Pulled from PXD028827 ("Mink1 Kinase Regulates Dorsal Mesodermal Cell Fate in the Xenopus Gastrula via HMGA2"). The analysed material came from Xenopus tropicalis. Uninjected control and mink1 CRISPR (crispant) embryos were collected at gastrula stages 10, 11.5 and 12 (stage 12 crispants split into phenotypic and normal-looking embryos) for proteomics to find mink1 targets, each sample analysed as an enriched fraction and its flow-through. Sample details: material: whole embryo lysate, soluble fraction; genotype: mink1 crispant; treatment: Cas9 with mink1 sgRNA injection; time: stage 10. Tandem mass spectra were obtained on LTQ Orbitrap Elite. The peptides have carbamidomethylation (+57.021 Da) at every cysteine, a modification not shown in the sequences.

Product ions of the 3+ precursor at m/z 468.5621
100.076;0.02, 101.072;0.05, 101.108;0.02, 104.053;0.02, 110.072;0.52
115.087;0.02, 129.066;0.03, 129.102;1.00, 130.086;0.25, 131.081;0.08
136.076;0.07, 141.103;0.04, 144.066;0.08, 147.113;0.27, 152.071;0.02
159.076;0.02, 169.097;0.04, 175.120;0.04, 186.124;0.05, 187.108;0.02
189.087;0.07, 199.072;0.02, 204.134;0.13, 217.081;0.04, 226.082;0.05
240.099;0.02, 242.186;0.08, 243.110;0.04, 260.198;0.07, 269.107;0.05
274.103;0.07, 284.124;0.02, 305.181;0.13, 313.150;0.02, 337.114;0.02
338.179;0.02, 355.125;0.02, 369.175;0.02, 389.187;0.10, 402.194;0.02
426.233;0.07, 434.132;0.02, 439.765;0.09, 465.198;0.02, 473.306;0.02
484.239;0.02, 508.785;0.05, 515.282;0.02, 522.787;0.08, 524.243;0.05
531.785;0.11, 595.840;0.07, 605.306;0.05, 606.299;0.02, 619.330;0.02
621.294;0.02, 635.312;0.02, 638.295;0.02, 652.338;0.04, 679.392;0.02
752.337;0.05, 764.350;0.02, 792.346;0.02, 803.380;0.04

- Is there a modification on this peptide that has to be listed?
  Yes, the peptide has oxidation on M7.

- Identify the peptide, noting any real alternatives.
  - KGDTLHM(+15.99)HYTGK (confidence 0.99)

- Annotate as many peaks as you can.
  147.113 is y1, 204.134 is y2, 305.181 is y3, 605.306 is y5, 752.337 is y6, 638.295 is y11(2+), 186.124 is b2, 402.194 is b4, 515.282 is b5, 652.338 is b6, 129.102 is y1-H2O, 130.086 is y1-NH3, 187.108 is y2-NH3, 606.299 is y11-CH4SO(2+), 169.097 is b2-NH3, 284.124 is b3-NH3, 635.312 is b6-NH3, 101.108 is a1, 274.103 is int. GDT, 104.053 is M immonium, 110.072 is H immonium, 136.076 is Y immonium